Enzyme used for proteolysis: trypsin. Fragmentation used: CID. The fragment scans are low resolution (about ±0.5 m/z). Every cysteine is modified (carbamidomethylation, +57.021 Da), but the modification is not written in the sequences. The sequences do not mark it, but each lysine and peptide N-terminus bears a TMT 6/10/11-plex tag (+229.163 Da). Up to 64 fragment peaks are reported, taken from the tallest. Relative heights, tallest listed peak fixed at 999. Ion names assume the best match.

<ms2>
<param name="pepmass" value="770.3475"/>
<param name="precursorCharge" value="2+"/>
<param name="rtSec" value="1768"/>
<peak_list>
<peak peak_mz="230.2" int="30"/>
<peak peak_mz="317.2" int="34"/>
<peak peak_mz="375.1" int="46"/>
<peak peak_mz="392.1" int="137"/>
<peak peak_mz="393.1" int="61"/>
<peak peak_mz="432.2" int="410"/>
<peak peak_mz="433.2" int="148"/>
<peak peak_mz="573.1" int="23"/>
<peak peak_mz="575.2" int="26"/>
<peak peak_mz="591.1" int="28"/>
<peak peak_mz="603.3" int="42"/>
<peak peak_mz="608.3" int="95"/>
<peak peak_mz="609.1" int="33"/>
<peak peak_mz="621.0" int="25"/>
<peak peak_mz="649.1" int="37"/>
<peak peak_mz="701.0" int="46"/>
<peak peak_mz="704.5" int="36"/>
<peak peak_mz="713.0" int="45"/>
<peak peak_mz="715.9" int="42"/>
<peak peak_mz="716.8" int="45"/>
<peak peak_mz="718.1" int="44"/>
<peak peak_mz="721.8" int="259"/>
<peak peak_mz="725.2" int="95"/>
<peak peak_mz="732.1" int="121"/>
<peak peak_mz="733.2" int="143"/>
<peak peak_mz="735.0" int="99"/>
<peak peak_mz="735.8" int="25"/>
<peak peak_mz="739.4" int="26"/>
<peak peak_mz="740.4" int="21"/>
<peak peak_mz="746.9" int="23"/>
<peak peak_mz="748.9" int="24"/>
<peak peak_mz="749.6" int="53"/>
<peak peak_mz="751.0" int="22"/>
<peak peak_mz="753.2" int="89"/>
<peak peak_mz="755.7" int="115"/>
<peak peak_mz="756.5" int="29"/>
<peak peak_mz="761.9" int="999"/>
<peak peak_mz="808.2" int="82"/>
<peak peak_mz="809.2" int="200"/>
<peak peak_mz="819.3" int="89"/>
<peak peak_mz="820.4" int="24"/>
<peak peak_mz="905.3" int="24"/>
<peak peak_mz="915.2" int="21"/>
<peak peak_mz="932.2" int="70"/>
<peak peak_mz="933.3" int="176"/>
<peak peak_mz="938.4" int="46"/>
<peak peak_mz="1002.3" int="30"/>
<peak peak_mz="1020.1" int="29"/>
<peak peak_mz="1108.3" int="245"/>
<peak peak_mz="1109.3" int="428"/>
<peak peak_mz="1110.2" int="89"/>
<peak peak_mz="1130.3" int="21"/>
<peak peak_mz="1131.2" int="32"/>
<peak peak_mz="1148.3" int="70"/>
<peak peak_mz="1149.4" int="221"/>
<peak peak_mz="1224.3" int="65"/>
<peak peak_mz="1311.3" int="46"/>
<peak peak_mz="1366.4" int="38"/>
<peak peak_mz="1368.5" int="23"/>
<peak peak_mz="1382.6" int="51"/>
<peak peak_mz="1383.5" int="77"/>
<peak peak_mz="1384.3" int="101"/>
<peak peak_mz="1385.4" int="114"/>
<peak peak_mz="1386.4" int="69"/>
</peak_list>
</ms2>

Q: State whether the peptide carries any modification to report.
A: No, none.

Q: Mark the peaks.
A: 392.1 -> y3 +CGR, 608.3 -> y5 +SE, 808.2 -> y7 +SL, 1108.3 -> y10 +GNE, 317.2 -> b1 +S, 432.2 -> b2 +D, 732.1 -> b5 +GNE, 819.3 -> b6 +S, 932.2 -> b7 +L, 1148.3 -> b9 +SE, 375.1 -> y3-NH3, 591.1 -> y5-NH3, 915.2 -> b7-NH3, 1002.3 -> b8-NH3, 1130.3 -> b9-H2O, 575.2 -> a4, 433.2 -> b2 M+1, 820.4 -> b6 M+1

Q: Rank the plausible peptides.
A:
1. SDGNESLSECGR, probability 0.99

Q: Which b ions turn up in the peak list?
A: b1, b2, b5, b6, b7 and b9.